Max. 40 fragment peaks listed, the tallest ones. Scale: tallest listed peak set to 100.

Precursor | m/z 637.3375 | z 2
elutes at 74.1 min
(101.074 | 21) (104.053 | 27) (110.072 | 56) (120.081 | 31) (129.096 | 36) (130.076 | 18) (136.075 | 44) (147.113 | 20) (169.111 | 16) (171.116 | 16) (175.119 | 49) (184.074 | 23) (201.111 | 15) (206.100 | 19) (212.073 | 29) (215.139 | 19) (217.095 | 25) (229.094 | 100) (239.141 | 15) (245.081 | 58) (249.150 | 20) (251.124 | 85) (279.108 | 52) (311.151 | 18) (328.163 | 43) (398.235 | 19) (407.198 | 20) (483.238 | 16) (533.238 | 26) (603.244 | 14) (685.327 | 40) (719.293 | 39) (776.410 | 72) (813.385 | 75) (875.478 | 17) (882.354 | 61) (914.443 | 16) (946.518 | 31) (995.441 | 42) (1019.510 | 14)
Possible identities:
1. NNVAVPTHFFK (prob. 99%)
Elemental formula: C60H88N16O15
Theoretical neutral mass: 1272.6615 Da
Precursor mass error: -0.8 ppm
Intensity explained: 28%
Measured neutral mass: 1272.660 Da
Stretches of unproven order: P6-F10
Fragment matches: 110.072 -> Imm-H | 120.081 -> Imm-F | 147.113 -> y1 | 229.094 -> b2 | 328.163 -> b3 | 483.238 -> int. PTHF | 776.410 -> y6 | 875.478 -> y7 | 946.518 -> y8

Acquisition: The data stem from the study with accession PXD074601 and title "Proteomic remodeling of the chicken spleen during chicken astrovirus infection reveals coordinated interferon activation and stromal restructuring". In terms of species, the sample is from Gallus gallus. The study asks how chicken astrovirus infection, linked to white chick syndrome, changes the spleen proteome. Twenty-one-day-old specific-pathogen-free White Leghorn chickens were orally infected with the virus or given PBS, and spleens taken 4 days later were compared by label-free quantitative proteomics and integrated with earlier RNA-seq data. Recorded for this sample: strain: specific-pathogen-free White Leghorn; material: spleen; time: 4 days post-infection. Peptides were generated by digestion with trypsin. Acquisition instrument: Q Exactive.